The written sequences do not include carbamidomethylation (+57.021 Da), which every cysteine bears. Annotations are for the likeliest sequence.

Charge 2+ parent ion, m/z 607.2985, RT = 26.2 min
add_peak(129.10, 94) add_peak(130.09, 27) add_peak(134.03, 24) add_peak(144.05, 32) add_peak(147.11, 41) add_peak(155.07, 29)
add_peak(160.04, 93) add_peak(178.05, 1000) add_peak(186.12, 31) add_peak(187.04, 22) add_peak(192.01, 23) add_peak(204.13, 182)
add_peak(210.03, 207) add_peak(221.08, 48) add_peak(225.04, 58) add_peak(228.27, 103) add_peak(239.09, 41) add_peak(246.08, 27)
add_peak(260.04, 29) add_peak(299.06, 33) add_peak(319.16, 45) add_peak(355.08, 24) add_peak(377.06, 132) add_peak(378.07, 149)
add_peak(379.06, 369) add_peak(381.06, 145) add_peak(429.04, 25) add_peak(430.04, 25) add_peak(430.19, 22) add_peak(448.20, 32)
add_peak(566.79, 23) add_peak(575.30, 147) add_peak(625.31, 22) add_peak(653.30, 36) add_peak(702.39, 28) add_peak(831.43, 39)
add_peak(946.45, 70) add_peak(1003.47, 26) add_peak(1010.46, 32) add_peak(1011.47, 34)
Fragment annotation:
m/z 129.10: y1-H2O
m/z 130.09: y1-NH3
m/z 147.11: y1
m/z 186.12: y2-H2O
m/z 204.13: y2
m/z 319.16: y3
m/z 430.19: y4-H2O
m/z 448.20: y4
m/z 575.30: prec-CH4SO^2
m/z 625.31: a5
m/z 653.30: b5
m/z 702.39: b6-CH4SO
m/z 831.43: b7-CH4SO
m/z 1010.46: b8
m/z 1011.47: b8 iso1
Call: RYSM[+15.9949]VIEDGK, 90%
Modifications: oxidation on M4; Elemental formula: C51H84N14O18S; Calculated monoisotopic mass: 1212.5809 Da; Precursor error: +1.3 ppm; Share of listed intensity explained: 23%; Residues whose order the peaks leave open: R1-V5

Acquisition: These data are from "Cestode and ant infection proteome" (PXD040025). Origin (species): Temnothorax nylanderi. Peptides were produced with trypsin as the protease. Fragment spectra were generated by HCD and measured on Q Exactive HF.